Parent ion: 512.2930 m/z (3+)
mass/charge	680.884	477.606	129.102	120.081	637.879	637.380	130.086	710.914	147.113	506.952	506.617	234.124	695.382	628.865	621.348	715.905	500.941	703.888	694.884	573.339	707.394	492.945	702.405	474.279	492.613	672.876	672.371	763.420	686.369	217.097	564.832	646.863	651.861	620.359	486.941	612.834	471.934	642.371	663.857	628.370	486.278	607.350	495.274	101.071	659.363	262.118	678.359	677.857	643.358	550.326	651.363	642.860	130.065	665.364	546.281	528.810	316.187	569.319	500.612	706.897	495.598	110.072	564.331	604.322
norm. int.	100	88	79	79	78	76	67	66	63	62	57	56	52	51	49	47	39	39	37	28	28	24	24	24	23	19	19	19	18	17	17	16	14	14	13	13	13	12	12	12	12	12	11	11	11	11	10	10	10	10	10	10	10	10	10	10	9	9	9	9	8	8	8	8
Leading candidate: NFQRILQRQGFK
How sure: 0.99
Elemental formula: C69H111N23O17
Explained intensity: 58%
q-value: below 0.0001
Protein: Dihydrolipoyl dehydrogenase, mitochondrial (Dld, O08749)
Location: 260-271
Species: Mus musculus
Interpreted peaks: 147.113 = y1, 763.420 = y6, 637.380 = y10^2+, 710.914 = y11^2+, 474.279 = y11^3+, 262.118 = b2, 546.281 = b4, 659.363 = b5, 528.810 = b8^2+, 621.348 = b10^2+, 694.884 = b11^2+, 129.102 = y1-H2O, 130.086 = y1-NH3, 564.832 = y9-NH3^2+, 628.865 = y10-NH3^2+, 702.405 = y11-NH3^2+, 612.834 = b10-NH3^2+, 686.369 = b11-NH3^2+, 234.124 = a2, 506.617 = precursor-NH3^3+, 101.071 = imm(Q), 120.081 = imm(F), 506.952 = precursor-NH3^3+ 13C, 637.879 = y10^2+ 13C, 695.382 = b11^2+ 13C

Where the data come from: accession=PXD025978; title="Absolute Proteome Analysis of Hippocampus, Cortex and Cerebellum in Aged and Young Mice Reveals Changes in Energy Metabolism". Sampled organism(s): Mus musculus. Conditions of this sample: strain: C57BL/10J; extract: SDS lysate, MED FASP LysC and trypsin digest. The proteins were cleaved with trypsin. Mass spectrometer Q Exactive HF, fragmentation HCD.